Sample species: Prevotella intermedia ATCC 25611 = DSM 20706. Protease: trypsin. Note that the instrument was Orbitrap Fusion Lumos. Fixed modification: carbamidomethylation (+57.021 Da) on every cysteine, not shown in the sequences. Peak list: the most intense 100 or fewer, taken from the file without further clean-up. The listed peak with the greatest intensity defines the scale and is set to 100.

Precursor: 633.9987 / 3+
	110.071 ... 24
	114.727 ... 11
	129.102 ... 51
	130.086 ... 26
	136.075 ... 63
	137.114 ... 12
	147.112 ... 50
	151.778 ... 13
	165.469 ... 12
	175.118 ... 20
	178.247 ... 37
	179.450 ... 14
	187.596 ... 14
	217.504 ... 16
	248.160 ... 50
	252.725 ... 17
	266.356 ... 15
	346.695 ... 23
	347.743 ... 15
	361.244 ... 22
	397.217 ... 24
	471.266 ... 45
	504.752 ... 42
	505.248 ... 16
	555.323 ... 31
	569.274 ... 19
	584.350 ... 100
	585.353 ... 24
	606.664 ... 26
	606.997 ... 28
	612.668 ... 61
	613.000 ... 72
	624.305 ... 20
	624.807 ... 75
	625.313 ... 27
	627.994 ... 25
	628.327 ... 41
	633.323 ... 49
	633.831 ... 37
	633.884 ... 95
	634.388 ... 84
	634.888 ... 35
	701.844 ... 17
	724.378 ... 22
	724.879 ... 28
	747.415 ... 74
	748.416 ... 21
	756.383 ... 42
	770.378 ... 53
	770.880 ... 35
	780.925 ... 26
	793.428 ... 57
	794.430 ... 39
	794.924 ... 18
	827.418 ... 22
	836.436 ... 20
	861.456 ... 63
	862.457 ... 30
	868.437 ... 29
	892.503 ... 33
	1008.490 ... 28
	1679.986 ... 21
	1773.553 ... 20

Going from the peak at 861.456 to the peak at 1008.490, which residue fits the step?
The match is methionine (M) with oxidation: gap 147.034, residue mass 147.035.

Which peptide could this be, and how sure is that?
1. RNTVLYNM(ox)VTHGHLTK (99%)

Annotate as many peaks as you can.
imm. H (110.071), y1-H2O (129.102), y1-NH3 (130.086), imm. Y (136.075), y1 (147.112), y2 (248.160), y6++ (346.695), y3 (361.244), y7++ (397.217), b4 (471.266), b8++ (504.752), y5 (555.323), b5 (584.350), b5 13C (585.353), prec-CH4SO+++ (612.668), prec-CH4SO+++ 13C (613.000), prec-H2O+++ (627.994), prec-NH3+++ (628.327), b12++ (701.844), b6 (747.415), b6 13C (748.416), y13-NH3++ (756.383), b13++ (770.378), b13++ 13C (770.880), y7 (793.428), y7 13C (794.430), b7 (861.456), b7 13C (862.457), b15-H2O++ (868.437), y8 (892.503), b8 (1008.490)

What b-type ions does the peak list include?
b4, b5, b6, b7, b8, b12 and b13.